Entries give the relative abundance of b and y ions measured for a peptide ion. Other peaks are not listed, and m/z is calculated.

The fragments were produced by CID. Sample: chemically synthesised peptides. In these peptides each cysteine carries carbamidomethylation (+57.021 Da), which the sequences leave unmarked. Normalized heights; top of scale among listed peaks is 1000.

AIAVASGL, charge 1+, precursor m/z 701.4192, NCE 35
256.166   210 [b3]
276.155   70 [y3]
347.193   160 [y4]
355.234   370 [b4]
426.271   800 [b5]
446.261   480 [y5]
513.303   880 [b6]
517.298   340 [y6]
570.325   1000 [b7]
630.382   30 [y7]

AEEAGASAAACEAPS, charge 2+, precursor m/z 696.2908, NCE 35
203.103   150 [y2]
274.140   70 [y3]
330.130   30 [b3]
401.167   30 [b4]
403.182   20 [y4]
458.188   20 [b5]
529.225   230 [b6]
563.213   270 [y5]
616.257   140 [b7]
634.250   390 [y6]
687.294   370 [b8]
705.287   120 [y7]
758.332   250 [b9]
776.324   90 [y8]
829.369   260 [b10]
863.356   290 [y9]
934.393   40 [y10]
989.399   90 [b11]
991.415   100 [y11]
1062.452   50 [y12]
1118.442   100 [b12]
1189.479   1000 [b13]
1191.495   30 [y13]

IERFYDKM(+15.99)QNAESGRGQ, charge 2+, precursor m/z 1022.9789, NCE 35
504.252   80 [y5]
824.394   1000 [b6]
901.916   160 [y15++]
921.434   40 [b15++]
949.944   80 [b16++]
1221.564   440 [y11]
1541.705   40 [b12]

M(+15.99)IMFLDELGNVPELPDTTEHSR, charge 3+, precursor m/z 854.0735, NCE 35
261.127   10 [b2]
392.167   110 [b3]
399.210   20 [y3]
471.717   150 [y8++]
528.253   100 [y4]
539.236   70 [b4]
592.781   20 [y10++]
629.300   30 [y5]
641.307   1000 [y11++]
652.320   120 [b5]
690.841   140 [y12++]
730.348   50 [y6]
747.863   100 [y13++]
767.347   130 [b6]
776.374   740 [y14++]
832.916   250 [y15++]
845.375   80 [y7]
896.389   90 [b7]
897.437   230 [y16++]
942.428   320 [y8]
954.950   710 [y17++]
1009.473   170 [b8]
1011.492   340 [y18++]
1055.512   50 [y9]
1066.495   110 [b9]
1085.027   670 [y19++]
1150.035   30 [b20++]
1150.547   110 [y20++]
1180.538   50 [b10]
1184.554   20 [y10]
1207.089   20 [y21++]
1279.606   290 [b11]
1281.607   340 [y11]
1618.786   20 [b14]